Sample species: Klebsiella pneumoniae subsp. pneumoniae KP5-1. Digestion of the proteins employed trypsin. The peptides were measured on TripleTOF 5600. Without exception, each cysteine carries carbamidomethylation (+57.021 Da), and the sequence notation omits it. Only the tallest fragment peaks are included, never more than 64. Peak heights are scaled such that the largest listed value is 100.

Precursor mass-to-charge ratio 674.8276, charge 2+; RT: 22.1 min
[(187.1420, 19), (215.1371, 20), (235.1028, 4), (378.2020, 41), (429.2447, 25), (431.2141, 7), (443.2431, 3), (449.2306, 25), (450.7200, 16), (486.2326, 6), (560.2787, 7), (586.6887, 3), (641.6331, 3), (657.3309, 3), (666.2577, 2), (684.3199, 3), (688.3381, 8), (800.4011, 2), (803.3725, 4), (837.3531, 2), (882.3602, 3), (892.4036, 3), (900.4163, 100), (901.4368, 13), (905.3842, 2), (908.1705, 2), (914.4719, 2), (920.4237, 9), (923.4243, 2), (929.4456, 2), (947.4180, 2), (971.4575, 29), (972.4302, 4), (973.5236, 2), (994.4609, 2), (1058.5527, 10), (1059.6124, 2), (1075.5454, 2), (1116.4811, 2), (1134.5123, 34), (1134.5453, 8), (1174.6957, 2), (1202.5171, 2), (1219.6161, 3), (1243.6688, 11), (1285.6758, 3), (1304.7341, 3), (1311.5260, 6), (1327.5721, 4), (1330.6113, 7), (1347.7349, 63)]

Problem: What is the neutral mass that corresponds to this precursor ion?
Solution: The neutral mass is 1347.641 Da, from (m/z − 1.00728) × 2.

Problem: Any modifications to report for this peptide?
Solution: No, nothing to report.

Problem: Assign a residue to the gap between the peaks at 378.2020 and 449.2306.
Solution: The gap amounts to 71.0286; the matching residue is alanine (A) at residue mass 71.0371.

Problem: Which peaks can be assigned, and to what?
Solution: 187.1420 -> a(2), 215.1371 -> b(2), 235.1028 -> internal-YA, 378.2020 -> b(3), 429.2447 -> y(4), 431.2141 -> b(4)-H2O, 449.2306 -> b(4), 450.7200 -> y(8)^2, 486.2326 -> y(9)^2, 560.2787 -> y(5), 688.3381 -> y(6), 803.3725 -> y(7), 900.4163 -> y(8), 920.4237 -> b(8), 971.4575 -> y(9), 1116.4811 -> y(10)-H2O, 1134.5123 -> y(10), 1202.5171 -> b(11)

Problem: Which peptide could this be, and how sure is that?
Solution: TLYAPDQMPGQK
How sure: 99%
Not ruled out: none found